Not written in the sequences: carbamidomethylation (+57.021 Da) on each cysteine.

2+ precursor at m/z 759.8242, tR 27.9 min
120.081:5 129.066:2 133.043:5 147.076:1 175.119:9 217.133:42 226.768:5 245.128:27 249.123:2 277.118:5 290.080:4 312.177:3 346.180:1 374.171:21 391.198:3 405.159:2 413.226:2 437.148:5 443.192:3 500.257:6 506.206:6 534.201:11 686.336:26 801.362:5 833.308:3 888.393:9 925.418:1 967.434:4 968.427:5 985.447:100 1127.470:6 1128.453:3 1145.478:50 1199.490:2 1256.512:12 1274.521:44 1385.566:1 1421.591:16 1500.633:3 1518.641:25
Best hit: PFECPSDWSTHR (near certain)
Modifications: only the fixed ones | Chemical formula: C66H91N19O21S | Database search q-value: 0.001 | Measured neutral mass: 1517.634 Da | Specificity: one end was not made by the enzyme | Order taken from the database: none
Fragment assignments:
| m/z | ion |
|---|---|
| 120.081 | imm(F) |
| 133.043 | imm(C(cam)) |
| 175.119 | y1 |
| 217.133 | a2 |
| 245.128 | b2 |
| 249.123 | internal-FE-CO |
| 277.118 | internal-FE |
| 290.080 | internal-EC |
| 312.177 | y2 |
| 374.171 | b3 |
| 413.226 | y3 |
| 437.148 | internal-FEC |
| 500.257 | y4 |
| 506.206 | a4 |
| 534.201 | b4 |
| 686.336 | y5 |
| 801.362 | y6 |
| 833.308 | b7 |
| 888.393 | y7 |
| 967.434 | y8-H2O |
| 968.427 | y8-NH3 |
| 985.447 | y8 |
| 1127.470 | y9-H2O |
| 1128.453 | y9-NH3 |
| 1145.478 | y9 |
| 1256.512 | y10-H2O |
| 1274.521 | y10 |
| 1421.591 | y11 |
| 1518.641 | precursor |

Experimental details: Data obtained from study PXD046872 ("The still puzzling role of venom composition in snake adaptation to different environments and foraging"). The sample: material: venom (pooled per species); extract: in-solution tryptic digest (FASP); setting: wild-caught, Amazon rainforest. Enzymatic digestion was performed using trypsin. Acquired on Orbitrap Exploris 480.